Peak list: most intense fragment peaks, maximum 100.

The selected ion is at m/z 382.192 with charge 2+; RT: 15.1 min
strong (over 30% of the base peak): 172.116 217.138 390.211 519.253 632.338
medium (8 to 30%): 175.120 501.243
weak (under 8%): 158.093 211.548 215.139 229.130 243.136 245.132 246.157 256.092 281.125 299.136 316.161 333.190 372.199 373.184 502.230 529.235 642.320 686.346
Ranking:
#1 MIEGSAR - 0.99
Formula: C30H54N10O11S | Theoretical neutral mass: 762.3694 Da | Share of listed intensity explained: 86% | Backbone bonds with an ion: 6 of 6 | Source protein: Large ribosomal subunit protein uL11 (rplK, Q57CP4) | Species: Brucella abortus
Marked peaks:
- y5, 519.253
- a2, 217.138
- y4, 390.211
- y6, 632.338
- y5-H2O, 501.243
- y1, 175.120
- b2, 245.132
- y5-NH3, 502.230
- y1-NH3, 158.093
- y2-NH3, 229.130
- parent-H2O(2+), 373.184
- y3-NH3, 316.161
- y3, 333.190
- int IE-CO, 215.139
- y2, 246.157
- y4-H2O, 372.199
- int IE, 243.136

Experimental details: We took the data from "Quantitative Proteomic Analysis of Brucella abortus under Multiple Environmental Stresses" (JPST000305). Species: Brucella abortus. Sample details: strain: 104-M; material: cells. Proteins were cut into peptides with trypsin. The spectra were recorded on Q Exactive.